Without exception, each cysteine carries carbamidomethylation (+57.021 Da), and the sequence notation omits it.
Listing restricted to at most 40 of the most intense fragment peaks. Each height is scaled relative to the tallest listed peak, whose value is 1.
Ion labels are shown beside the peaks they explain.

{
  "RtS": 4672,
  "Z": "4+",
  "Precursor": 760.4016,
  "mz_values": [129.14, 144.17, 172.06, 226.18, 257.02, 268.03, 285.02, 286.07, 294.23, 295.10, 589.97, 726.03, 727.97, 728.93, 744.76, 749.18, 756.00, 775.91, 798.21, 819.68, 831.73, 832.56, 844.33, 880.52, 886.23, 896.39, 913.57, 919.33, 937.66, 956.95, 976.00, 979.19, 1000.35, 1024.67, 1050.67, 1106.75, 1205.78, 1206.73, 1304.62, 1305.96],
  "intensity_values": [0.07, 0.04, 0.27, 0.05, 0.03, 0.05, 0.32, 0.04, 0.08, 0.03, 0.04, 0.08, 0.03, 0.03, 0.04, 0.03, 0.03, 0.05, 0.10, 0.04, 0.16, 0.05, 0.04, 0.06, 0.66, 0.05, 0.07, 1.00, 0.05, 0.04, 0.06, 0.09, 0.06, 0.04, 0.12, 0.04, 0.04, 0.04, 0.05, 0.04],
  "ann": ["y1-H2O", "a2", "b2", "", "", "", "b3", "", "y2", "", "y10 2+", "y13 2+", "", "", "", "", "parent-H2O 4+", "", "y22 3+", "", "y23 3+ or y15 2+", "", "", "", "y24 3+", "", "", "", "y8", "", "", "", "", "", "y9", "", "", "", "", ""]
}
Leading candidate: NGIVYTLDRTDGALVSANKLDDTVNVFK
ID confidence: 0.99
Matched intensity: 48%; Backbone bonds with an ion: 9 of 27; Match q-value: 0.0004; Neutral mass: 3037.577 Da

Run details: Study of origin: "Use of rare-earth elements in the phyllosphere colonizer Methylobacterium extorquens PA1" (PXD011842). Sample source (organism): Methylorubrum extorquens PA1. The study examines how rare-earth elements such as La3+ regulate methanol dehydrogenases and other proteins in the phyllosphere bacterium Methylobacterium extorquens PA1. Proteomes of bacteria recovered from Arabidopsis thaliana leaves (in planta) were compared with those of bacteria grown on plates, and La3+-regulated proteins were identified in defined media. The sample: strain: PA1; material: bacterial cells. The digesting enzyme was trypsin. Measured on Orbitrap Fusion (HCD). Fragment tolerance: 0.5 m/z.